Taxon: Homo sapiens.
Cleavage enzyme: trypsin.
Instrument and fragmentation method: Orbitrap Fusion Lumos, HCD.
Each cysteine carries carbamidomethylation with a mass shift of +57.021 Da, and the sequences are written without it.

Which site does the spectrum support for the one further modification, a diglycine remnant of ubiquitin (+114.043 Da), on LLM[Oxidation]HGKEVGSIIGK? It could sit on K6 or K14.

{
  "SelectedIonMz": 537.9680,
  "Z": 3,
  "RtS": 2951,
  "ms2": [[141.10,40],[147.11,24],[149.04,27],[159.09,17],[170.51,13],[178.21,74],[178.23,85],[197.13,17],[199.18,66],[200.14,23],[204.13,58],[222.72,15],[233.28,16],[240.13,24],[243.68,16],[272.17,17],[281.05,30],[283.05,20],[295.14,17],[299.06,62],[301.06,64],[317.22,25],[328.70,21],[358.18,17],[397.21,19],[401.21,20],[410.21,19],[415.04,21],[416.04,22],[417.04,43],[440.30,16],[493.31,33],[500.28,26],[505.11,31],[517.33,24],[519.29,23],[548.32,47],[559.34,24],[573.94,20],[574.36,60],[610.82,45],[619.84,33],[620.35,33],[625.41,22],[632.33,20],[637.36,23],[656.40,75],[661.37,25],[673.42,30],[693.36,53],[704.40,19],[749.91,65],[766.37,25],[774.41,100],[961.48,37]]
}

On the basis of y_2 at 204.13, y_6 at 574.36 and y_7 at 673.42, the site that fits is K6, not K14. K6 is the site: LLM[Oxidation]HGK[GG]EVGSIIGK.

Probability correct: 0.99
Peak identities:
147.11 → y_1
204.13 → y_2
317.22 → y_3
517.33 → y_5
574.36 → y_6
673.42 → y_7
619.84 → y_11²⁺
693.36 → y_12²⁺
749.91 → y_13²⁺
656.40 → y_7-NH3
328.70 → y_7-NH3²⁺
661.37 → y_12-CH4SO²⁺
397.21 → b_6-NH3²⁺
199.18 → a_2